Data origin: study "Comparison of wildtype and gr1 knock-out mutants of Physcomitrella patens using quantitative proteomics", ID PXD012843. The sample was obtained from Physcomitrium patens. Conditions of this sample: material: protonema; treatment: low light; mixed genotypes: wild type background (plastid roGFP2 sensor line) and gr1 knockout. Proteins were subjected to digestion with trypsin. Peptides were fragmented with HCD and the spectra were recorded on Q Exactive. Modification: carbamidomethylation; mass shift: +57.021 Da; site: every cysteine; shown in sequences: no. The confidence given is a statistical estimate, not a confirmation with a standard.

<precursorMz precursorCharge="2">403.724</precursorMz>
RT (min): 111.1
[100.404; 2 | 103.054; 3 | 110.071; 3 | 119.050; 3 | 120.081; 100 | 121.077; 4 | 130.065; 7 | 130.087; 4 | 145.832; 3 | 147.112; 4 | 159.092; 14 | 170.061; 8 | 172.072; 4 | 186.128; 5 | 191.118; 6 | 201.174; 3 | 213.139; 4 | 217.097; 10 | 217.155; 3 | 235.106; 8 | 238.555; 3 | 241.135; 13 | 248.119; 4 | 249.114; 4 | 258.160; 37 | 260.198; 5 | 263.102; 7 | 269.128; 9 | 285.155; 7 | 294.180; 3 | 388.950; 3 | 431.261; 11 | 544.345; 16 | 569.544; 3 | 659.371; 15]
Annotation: imm(F) (120.081), y1-NH3 (130.087), y1 (147.112), int. GN (172.072), a2 (235.106), y2 (260.198), b2 (263.102), int. IGN (285.155), y4 (431.261), y5 (544.345), y6 (659.371)
Best hit: FDIGNLK [0.98]
Elemental formula: C37H59N9O11
Intensity explained: 53%
Bond coverage: 5 of 6
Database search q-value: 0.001
Protein: Rhodanese domain-containing protein (LOC112287651, A9SUK7)
Residues: 275-281
Order not fixed by the main ion series: G4-N5